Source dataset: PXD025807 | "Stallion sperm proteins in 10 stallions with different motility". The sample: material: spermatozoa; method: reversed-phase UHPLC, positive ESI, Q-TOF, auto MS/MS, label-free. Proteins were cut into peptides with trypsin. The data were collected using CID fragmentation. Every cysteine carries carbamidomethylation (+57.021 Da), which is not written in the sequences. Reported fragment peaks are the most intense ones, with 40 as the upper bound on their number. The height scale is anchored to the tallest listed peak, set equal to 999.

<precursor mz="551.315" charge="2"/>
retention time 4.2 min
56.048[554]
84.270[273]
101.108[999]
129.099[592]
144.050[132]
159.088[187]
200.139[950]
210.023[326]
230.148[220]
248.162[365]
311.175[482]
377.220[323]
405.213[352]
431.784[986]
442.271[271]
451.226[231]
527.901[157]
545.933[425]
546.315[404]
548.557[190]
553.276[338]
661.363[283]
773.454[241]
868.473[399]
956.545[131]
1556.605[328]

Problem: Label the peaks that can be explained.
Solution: y5 = 546.32, y7 = 773.45, b2 = 200.14, b4 = 442.27, b8 = 868.47, b3-H2O = 311.18, immonium K = 101.11

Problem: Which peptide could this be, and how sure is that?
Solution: {"AKELNALQSK": "very high, 99%"}